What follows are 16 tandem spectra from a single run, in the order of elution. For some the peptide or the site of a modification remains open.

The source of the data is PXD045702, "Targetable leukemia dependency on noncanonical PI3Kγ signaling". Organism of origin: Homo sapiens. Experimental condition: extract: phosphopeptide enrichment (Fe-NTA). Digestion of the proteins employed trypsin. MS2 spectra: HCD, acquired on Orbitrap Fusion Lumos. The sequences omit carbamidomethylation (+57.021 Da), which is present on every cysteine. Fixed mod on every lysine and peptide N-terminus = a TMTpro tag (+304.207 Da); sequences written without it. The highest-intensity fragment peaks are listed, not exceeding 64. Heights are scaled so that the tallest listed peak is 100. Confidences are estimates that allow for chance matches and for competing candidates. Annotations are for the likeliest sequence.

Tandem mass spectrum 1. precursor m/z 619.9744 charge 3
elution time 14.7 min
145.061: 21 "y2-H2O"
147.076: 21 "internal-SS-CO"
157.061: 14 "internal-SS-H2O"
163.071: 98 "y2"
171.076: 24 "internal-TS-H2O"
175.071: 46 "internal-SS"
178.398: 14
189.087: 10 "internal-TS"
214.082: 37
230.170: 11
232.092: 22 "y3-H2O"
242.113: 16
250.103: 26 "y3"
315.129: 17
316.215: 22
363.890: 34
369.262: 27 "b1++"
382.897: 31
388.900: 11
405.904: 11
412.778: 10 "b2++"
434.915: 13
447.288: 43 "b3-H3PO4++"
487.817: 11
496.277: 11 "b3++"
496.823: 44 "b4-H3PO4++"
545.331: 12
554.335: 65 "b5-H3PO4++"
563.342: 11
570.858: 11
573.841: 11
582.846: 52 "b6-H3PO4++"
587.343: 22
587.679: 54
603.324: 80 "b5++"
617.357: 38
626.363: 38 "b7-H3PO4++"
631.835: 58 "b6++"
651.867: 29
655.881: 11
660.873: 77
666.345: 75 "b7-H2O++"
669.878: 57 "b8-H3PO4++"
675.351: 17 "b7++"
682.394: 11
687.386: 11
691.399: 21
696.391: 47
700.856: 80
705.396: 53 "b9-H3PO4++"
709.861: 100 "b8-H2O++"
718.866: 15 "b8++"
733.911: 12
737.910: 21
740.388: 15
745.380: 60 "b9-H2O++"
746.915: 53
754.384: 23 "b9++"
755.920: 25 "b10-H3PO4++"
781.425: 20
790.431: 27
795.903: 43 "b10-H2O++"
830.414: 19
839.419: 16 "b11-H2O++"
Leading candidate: KSS(ph)VN(deam)GSSATSSG 0.30
Measured neutral mass: 1856.901 Da

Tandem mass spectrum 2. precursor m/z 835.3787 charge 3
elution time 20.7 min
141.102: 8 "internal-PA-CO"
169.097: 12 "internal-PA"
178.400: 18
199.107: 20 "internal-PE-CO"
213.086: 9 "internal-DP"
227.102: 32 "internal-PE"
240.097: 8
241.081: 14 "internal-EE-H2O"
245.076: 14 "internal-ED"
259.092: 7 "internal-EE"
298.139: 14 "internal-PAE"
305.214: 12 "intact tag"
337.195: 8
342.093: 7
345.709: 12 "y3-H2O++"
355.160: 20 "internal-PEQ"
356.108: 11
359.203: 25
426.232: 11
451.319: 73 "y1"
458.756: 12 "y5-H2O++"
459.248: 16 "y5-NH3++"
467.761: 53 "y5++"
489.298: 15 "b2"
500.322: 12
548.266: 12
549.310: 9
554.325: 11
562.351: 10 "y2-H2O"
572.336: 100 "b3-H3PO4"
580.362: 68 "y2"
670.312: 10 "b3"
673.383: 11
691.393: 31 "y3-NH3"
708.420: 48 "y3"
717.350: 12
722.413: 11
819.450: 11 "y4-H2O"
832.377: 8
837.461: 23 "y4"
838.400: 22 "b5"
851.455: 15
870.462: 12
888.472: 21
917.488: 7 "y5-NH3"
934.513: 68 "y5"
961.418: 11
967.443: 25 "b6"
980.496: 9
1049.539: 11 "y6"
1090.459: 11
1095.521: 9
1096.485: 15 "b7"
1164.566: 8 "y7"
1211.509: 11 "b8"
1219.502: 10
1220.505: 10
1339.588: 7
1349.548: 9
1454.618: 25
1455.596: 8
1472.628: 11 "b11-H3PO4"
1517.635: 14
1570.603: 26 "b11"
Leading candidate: PST(ph)PAEEDEDDPEQEK 0.95
Precursor error: +0.3 ppm
Measured neutral mass: 2503.114 Da

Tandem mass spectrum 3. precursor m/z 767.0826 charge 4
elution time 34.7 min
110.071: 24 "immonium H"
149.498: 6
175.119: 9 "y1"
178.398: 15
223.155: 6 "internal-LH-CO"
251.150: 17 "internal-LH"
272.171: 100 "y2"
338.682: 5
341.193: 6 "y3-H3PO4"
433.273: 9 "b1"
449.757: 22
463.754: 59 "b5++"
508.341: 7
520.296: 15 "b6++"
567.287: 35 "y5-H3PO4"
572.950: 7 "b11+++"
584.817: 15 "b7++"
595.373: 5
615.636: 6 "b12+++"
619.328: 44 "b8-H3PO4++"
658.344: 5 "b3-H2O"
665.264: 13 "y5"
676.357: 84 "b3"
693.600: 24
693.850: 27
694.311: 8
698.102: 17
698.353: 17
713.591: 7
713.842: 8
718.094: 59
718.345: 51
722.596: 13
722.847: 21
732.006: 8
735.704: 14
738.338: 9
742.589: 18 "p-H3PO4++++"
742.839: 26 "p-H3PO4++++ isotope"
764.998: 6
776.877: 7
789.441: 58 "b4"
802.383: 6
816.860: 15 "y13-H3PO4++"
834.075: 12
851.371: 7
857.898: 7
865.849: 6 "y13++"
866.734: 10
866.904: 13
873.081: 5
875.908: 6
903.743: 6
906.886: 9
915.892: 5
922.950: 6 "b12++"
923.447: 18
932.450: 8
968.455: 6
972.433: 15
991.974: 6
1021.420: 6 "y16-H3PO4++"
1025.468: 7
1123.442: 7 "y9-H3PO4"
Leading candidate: QQDLHLES(ph)PQRQPEYS(ph)PES(ph)PR 0.85; or QQDLHLES(ph)PQRQPEY(ph)SPES(ph)PR 0.15
Too few site-determining ions to place the modification firmly.
Precursor error: -1.4 ppm
Measured neutral mass: 3064.301 Da

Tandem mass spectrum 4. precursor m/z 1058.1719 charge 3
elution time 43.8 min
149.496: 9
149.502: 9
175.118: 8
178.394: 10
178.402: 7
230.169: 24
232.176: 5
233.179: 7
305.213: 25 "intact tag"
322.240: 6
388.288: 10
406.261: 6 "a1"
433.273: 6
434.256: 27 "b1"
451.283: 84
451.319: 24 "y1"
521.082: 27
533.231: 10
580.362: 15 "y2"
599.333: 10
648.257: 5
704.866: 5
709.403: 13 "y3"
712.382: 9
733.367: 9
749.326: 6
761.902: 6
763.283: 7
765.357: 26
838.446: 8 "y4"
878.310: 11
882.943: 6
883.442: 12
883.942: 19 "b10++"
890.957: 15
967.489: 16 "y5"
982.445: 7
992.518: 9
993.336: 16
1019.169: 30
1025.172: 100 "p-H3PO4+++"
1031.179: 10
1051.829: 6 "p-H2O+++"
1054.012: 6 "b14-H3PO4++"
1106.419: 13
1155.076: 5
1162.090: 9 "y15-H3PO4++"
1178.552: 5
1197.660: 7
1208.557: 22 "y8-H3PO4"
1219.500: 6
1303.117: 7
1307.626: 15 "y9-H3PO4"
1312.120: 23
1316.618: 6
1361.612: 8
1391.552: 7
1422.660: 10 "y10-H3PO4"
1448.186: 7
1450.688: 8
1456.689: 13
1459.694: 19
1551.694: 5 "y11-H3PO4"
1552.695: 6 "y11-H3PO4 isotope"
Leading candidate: ESN(deam)DKPEIEDVGS(ph)DEEEEK as its M+1 isotope 0.85
Measured neutral mass: 3171.494 Da (M+1 peak)

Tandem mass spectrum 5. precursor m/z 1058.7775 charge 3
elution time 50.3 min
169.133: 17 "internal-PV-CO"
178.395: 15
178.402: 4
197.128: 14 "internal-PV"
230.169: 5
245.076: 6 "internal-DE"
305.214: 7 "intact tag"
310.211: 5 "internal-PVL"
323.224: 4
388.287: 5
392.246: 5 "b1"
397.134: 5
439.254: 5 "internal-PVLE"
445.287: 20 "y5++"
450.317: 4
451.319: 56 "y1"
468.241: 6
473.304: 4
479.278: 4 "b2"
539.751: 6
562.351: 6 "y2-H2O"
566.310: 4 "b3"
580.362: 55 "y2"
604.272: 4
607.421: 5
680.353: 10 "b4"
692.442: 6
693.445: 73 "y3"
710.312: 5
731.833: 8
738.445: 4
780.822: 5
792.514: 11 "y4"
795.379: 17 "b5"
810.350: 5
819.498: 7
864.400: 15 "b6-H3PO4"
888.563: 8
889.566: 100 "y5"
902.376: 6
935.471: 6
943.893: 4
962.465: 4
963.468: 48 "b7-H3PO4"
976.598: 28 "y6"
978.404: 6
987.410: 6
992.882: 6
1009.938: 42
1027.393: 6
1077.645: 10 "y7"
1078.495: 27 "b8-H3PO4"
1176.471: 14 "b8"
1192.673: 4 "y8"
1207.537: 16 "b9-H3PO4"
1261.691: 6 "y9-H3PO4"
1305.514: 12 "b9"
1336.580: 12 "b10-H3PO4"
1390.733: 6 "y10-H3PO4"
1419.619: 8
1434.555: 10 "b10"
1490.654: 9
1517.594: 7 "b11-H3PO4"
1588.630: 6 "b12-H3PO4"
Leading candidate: SSSNDS(ph)VDEET(ph)AES(ph)DTSPVLEK 0.99
Precursor error: -0.2 ppm
Measured neutral mass: 3173.311 Da

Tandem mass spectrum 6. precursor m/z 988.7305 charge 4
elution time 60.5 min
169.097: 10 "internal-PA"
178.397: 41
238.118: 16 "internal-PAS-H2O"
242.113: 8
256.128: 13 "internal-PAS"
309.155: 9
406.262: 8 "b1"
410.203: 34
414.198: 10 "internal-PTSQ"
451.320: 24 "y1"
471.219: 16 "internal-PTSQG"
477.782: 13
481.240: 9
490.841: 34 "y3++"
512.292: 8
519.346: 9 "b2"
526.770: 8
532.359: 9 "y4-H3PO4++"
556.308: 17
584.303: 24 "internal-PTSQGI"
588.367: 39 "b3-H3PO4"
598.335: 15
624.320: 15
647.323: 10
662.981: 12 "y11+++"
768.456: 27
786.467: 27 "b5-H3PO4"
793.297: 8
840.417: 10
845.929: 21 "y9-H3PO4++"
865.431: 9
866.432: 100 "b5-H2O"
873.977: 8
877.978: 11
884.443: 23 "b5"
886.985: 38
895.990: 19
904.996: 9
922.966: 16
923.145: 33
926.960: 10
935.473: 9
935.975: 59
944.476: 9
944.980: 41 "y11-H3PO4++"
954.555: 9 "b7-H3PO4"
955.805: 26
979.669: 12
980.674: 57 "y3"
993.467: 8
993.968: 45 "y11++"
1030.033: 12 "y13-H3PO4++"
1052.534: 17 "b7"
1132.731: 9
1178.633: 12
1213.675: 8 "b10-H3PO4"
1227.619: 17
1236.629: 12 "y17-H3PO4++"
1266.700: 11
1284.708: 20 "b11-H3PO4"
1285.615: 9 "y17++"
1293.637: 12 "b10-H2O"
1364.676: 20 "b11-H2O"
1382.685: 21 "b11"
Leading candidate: TLS(ph)PTPASATAPTSQGIPTSDEES(ph)T(ph)PKK 0.80; or TLS(ph)PTPASATAPTSQGIPTS(ph)DEES(ph)TPKK 0.05
Too few site-determining ions to place the modification firmly.
Measured neutral mass: 3950.893 Da

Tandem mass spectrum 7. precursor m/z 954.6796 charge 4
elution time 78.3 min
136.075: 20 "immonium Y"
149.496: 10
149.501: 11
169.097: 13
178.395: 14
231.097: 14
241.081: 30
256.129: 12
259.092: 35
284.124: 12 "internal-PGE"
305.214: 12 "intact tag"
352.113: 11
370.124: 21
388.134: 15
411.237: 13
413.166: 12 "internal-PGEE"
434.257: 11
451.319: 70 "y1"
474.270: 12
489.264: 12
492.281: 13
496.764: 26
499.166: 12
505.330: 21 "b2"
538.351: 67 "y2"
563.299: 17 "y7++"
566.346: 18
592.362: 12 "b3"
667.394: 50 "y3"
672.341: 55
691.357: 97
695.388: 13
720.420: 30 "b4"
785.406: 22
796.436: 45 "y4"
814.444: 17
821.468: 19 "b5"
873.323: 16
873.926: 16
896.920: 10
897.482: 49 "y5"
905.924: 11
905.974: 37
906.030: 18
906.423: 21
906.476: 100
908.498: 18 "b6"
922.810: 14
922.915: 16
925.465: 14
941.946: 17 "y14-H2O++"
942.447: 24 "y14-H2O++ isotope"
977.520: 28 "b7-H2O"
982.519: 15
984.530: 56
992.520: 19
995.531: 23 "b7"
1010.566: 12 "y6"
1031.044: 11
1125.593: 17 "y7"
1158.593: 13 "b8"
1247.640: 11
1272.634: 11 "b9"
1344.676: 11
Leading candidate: SLSQTSSYNASMADS(ph)PGEESFEDLTEESK as its M+1 isotope 0.45; or SLSQTSSYNASMADSPGEES(ph)FEDLTEESK as its M+1 isotope 0.40; or SLSQTSSYNAS(ph)MADSPGEESFEDLTEESK as its M+1 isotope 0.10
Too few site-determining ions to place the modification firmly.
Measured neutral mass: 3814.689 Da (M+1 peak)

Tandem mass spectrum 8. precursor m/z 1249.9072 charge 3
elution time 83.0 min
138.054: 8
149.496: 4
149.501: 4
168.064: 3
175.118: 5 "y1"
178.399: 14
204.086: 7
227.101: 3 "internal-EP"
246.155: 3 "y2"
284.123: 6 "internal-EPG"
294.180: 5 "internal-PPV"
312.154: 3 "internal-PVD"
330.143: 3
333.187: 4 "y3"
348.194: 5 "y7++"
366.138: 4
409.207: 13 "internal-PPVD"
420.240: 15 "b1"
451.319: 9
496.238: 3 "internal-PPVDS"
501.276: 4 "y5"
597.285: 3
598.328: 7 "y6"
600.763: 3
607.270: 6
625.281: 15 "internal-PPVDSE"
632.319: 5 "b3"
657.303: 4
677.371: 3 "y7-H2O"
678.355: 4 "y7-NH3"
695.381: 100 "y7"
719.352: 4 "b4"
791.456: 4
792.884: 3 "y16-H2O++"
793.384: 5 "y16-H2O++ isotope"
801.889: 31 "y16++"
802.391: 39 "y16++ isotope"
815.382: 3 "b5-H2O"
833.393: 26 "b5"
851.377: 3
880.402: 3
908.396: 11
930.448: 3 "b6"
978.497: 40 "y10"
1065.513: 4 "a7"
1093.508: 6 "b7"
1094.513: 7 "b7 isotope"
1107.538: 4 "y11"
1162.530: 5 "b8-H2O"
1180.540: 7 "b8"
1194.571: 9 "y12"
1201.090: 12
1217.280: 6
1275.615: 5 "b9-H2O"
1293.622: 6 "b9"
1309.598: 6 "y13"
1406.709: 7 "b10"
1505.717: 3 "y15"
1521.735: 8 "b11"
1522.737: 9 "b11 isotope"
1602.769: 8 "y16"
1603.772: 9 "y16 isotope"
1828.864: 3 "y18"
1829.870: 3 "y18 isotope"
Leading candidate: DPDSNPYSLLDTS(ph)EPEPPVDSEPGEPPPASAR as its M+1 isotope 0.75; or DPDSNPYSLLDT(ph)SEPEPPVDSEPGEPPPASAR as its M+1 isotope 0.25
Too few site-determining ions to place the modification firmly.
Measured neutral mass: 3746.700 Da (M+1 peak)

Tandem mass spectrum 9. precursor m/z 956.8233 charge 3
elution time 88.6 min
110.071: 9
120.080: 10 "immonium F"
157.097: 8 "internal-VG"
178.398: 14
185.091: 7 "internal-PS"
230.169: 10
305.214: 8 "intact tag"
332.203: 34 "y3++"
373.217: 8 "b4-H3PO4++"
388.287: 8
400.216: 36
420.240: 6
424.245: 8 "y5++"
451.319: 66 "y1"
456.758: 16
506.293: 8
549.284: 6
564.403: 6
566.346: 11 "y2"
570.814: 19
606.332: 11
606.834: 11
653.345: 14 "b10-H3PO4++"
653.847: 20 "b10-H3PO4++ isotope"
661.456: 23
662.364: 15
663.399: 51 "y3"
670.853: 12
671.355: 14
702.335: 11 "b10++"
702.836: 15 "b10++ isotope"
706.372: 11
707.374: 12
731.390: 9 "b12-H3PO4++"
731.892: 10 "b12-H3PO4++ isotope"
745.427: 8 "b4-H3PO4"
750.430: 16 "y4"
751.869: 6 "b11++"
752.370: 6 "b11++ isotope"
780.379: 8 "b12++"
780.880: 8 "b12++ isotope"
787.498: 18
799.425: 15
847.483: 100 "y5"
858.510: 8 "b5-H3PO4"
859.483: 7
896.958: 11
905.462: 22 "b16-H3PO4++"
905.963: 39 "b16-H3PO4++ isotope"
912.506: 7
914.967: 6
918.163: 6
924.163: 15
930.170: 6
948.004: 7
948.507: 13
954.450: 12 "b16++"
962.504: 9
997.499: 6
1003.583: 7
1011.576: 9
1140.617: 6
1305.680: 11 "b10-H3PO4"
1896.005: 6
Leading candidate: RQSS(ph)IFGGADVGFSGGIPSPDK as its M+1 isotope 0.65; or RQS(ph)SIFGGADVGFSGGIPSPDK as its M+1 isotope 0.35
Too few site-determining ions to place the modification firmly.
Measured neutral mass: 2867.448 Da (M+1 peak)

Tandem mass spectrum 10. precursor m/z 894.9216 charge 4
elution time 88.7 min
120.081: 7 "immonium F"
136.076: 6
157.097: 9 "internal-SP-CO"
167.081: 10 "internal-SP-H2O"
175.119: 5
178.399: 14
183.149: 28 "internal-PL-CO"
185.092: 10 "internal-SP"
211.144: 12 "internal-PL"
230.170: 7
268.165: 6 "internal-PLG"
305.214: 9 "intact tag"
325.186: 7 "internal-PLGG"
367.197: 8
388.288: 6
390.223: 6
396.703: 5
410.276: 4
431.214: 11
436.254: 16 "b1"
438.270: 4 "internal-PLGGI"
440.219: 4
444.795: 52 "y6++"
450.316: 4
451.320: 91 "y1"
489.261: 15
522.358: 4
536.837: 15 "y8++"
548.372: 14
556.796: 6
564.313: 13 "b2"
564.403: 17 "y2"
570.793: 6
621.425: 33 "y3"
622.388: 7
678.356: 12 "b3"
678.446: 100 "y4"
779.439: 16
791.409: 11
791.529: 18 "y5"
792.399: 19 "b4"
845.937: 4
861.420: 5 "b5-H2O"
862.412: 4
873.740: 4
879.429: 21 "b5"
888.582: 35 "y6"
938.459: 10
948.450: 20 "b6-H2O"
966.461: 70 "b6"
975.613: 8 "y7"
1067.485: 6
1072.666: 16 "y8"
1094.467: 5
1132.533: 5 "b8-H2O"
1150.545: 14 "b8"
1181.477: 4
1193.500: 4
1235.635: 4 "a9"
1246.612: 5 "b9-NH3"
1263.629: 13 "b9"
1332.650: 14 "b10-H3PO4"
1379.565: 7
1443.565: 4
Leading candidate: MQNNSSPSIS(ph)PNTSFTSDGS(ph)PSPLGGIK as its M+1 isotope 0.30; or MQNNSSPSIS(ph)PNTS(ph)FTSDGSPSPLGGIK as its M+1 isotope 0.15; or MQNNSSPSIS(ph)PNTSFTS(ph)DGSPSPLGGIK as its M+1 isotope 0.10; or MQNNSSPSISPNTSFTS(ph)DGS(ph)PSPLGGIK as its M+1 isotope 0.05
Too few site-determining ions to place the modification firmly.
Measured neutral mass: 3575.657 Da (M+1 peak)

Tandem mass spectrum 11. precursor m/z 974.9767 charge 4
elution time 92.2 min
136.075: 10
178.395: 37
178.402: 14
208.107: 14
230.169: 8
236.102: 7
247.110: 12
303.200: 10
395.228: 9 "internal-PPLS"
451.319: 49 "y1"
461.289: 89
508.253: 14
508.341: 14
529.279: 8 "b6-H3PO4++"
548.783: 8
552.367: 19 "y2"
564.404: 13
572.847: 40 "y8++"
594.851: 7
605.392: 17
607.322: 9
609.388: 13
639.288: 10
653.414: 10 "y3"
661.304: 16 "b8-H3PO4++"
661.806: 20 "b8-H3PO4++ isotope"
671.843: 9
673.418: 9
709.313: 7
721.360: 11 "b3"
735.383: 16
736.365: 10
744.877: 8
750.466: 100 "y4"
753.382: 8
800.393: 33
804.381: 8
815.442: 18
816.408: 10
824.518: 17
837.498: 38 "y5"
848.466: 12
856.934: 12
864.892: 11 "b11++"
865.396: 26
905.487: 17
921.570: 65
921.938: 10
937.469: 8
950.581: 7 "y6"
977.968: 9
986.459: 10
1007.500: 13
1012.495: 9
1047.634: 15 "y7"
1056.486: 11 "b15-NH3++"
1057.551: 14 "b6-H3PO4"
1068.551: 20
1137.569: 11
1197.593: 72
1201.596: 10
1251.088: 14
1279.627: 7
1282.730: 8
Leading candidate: CQQPRT(ph)PS(ph)PLVLEGTIEQSS(ph)PPLSPTTK 0.60; or CQQPRT(ph)PS(ph)PLVLEGTIEQS(ph)SPPLSPTTK 0.20; or CQQPRT(ph)PS(ph)PLVLEGT(ph)IEQSSPPLSPTTK 0.10
Too few site-determining ions to place the modification firmly.
Measured neutral mass: 3895.878 Da

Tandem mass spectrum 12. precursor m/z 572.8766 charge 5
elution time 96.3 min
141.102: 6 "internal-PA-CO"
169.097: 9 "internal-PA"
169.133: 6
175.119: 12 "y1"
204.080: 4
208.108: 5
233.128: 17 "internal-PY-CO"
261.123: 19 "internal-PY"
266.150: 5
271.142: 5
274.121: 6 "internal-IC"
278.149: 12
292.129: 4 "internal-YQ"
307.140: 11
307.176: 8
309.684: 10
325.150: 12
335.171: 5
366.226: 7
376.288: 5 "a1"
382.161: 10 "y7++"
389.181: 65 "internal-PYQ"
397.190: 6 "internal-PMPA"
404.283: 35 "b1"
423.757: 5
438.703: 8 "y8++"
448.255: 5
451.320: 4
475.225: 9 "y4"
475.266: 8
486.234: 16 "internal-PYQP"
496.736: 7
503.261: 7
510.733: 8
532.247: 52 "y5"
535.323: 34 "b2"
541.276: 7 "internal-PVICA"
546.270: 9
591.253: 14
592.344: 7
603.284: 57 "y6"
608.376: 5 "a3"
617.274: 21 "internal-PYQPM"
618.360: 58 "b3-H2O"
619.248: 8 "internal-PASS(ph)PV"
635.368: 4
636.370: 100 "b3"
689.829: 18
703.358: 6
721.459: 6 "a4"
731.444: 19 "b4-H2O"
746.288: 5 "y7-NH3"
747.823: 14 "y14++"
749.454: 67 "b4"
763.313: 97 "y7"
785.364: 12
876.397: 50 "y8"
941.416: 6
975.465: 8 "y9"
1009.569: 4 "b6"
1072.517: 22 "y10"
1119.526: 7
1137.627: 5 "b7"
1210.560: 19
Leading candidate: VMTIPYQPMPASS(ph)PVICAGGQDR as its M+1 isotope 0.80; or VMTIPYQPMPAS(ph)SPVICAGGQDR as its M+1 isotope 0.20
Too few site-determining ions to place the modification firmly.
Measured neutral mass: 2859.347 Da (M+1 peak)

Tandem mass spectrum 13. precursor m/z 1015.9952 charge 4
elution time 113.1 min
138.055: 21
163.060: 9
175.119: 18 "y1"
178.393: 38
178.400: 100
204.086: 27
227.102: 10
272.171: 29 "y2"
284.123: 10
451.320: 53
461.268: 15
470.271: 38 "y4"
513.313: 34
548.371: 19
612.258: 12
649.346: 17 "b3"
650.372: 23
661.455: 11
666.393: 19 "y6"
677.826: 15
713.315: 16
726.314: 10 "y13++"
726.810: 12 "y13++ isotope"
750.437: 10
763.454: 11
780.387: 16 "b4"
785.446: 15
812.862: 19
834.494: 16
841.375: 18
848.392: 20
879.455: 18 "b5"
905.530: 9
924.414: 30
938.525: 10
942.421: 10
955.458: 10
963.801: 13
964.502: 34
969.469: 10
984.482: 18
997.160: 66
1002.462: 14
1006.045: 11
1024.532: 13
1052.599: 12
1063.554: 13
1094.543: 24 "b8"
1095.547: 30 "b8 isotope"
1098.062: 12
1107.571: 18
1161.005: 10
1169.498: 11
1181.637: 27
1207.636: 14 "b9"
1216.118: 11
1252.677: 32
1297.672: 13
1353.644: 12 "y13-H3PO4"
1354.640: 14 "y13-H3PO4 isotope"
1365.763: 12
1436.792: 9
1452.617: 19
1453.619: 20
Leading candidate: SQEMVTGGILGPGNHLLDSPSLTPGEYGDS(ph)PVPTPR as its M+1 isotope 0.85
Measured neutral mass: 4059.952 Da (M+1 peak)

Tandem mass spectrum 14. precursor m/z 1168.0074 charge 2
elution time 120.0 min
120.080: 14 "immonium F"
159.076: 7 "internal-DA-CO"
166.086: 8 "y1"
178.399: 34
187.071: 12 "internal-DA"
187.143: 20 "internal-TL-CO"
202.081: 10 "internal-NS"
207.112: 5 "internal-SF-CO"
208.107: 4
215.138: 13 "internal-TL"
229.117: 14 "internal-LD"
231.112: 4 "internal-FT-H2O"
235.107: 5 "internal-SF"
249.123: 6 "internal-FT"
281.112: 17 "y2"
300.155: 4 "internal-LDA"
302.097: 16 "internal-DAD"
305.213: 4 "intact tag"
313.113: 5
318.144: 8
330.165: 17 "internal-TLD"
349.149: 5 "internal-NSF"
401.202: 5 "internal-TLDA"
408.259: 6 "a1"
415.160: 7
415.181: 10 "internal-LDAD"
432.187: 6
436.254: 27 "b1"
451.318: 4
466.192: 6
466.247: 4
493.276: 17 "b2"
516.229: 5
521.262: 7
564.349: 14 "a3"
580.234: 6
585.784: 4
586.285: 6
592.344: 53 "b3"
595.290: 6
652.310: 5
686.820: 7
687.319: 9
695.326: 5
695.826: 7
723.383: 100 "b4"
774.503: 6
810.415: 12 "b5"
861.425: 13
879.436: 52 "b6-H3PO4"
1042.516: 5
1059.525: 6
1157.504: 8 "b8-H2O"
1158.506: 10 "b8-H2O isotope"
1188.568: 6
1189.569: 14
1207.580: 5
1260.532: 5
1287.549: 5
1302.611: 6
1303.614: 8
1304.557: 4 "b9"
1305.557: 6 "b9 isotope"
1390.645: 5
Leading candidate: MGVMSS(ph)PTENSFTLDADF as its M+2 isotope 0.95
Measured neutral mass: 2334.000 Da (M+2 peak)

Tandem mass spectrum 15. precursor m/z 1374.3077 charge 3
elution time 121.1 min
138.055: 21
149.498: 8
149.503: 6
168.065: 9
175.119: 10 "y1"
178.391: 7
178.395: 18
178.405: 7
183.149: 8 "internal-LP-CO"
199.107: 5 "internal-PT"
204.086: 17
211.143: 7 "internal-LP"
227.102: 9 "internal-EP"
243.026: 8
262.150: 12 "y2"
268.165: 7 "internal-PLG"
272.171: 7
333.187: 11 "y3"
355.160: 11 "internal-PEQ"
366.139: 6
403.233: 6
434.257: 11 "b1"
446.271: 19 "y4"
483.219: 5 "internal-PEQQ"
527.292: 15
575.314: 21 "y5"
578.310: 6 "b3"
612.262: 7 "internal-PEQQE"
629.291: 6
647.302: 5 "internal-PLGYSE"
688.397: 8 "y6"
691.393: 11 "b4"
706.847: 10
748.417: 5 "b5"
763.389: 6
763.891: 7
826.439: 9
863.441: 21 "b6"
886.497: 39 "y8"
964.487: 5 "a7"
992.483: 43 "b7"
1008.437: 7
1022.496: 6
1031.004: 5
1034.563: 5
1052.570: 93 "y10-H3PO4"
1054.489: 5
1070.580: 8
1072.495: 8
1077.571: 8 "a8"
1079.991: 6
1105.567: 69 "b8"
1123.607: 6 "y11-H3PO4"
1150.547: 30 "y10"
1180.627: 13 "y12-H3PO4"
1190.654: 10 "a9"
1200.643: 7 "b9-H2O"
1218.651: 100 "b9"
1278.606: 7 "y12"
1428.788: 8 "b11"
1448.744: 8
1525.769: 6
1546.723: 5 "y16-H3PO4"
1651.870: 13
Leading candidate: EGSLGDELLPLGYSEPEQQEGAS(ph)AGAPS(ph)PTLELASR as its M+1 isotope 0.85; or EGSLGDELLPLGYS(ph)EPEQQEGASAGAPS(ph)PTLELASR as its M+1 isotope 0.10
Too few site-determining ions to place the modification firmly.
Measured neutral mass: 4119.901 Da (M+1 peak)

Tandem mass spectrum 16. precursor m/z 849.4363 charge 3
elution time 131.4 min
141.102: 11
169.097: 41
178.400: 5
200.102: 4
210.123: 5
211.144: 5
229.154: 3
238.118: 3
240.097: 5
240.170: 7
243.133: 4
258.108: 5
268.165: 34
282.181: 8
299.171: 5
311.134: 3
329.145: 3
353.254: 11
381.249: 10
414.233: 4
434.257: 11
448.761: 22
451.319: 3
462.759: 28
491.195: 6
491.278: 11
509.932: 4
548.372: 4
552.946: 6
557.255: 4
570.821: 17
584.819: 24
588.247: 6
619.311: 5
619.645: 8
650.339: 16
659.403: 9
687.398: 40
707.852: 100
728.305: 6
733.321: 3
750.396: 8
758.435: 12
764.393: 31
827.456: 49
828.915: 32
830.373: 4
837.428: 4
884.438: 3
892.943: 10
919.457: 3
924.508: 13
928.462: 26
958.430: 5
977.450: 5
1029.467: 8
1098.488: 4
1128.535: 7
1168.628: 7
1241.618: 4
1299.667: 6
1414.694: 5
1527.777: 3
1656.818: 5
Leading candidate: no reliable match
Measured neutral mass: 2545.287 Da